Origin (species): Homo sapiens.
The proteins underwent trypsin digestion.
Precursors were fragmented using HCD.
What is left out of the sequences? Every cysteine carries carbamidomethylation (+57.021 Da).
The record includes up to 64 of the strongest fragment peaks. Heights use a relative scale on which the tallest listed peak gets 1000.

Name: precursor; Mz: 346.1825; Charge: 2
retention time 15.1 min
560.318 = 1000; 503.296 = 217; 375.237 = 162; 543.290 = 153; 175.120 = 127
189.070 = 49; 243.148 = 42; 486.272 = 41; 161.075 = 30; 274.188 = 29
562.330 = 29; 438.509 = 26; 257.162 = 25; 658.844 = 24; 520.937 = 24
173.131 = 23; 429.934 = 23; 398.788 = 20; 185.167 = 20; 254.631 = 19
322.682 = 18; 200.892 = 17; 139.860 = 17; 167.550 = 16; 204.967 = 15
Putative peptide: MGQTVR
Reliability: 99%
PTMs: none
Calculated monoisotopic mass: 690.3483 Da
Mass error: +3.1 ppm
Cleavages seen: 5 of 5
Organism: Homo sapiens
Stretches of unproven order: none
Peaks accounted for:
560.318 = 1000 y5+; 503.296 = 217 y4+; 375.237 = 162 y3+; 543.290 = 153 y5-NH3+; 175.120 = 127 y1+
189.070 = 49 b2+; 243.148 = 42 y4-H2O++; 486.272 = 41 y4-NH3+; 161.075 = 30 a2+; 274.188 = 29 y2+
562.330 = 29 ?; 438.509 = 26 ?; 257.162 = 25 y2-NH3+; 658.844 = 24 ?; 520.937 = 24 ?
173.131 = 23 ?; 429.934 = 23 ?; 398.788 = 20 ?; 185.167 = 20 ?; 254.631 = 19 ?
322.682 = 18 ?; 200.892 = 17 ?; 139.860 = 17 ?; 167.550 = 16 ?; 204.967 = 15 ?